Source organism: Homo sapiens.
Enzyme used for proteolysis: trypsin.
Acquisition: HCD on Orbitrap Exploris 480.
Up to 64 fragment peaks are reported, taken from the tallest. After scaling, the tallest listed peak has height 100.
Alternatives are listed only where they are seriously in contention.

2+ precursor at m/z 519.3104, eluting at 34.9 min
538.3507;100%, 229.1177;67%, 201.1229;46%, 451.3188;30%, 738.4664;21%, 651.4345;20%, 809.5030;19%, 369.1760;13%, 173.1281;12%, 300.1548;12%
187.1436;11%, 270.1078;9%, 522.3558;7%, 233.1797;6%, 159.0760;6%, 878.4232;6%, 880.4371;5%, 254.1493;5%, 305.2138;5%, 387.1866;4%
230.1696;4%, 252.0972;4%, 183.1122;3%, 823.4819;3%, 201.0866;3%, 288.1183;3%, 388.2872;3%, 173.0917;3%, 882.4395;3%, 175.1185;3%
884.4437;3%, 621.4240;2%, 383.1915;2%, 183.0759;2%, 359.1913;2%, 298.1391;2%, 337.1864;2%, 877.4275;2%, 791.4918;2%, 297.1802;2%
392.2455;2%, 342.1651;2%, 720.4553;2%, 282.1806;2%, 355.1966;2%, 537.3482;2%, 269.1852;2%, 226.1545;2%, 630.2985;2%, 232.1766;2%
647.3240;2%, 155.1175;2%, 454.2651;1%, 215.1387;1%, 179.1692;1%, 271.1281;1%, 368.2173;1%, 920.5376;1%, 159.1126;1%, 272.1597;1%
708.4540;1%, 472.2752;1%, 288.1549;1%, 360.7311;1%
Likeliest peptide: VEASISK(tmtpro) - 0.98
Chemical formula: C39[13C]7H81N9[15N]2O15 | Calculated mass: 1036.6089 Da | Matched intensity: 76% | Bonds covered: 5 of 6 | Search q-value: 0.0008 | Neutral mass: 1036.606 Da | Order taken from the database: V1-E2
Peak assignments: 159.0760 is internal AS, 173.0917 is internal EA-CO, 183.0759 is internal EA-H2O, 201.0866 is internal EA, 201.1229 is a2, 229.1177 is b2, 270.1078 is internal EAS-H2O, 272.1597 is a3, 288.1183 is internal EAS, 288.1549 is internal SIS, 300.1548 is b3, 305.2138 is intact tag, 359.1913 is a4, 360.7311 is y4-H2O++, 369.1760 is b4-H2O, 387.1866 is b4, 451.3188 is y1, 538.3507 is y2, 651.4345 is y3, 720.4553 is y4-H2O, 738.4664 is y4, 791.4918 is y5-H2O, 809.5030 is y5, 920.5376 is y6-H2O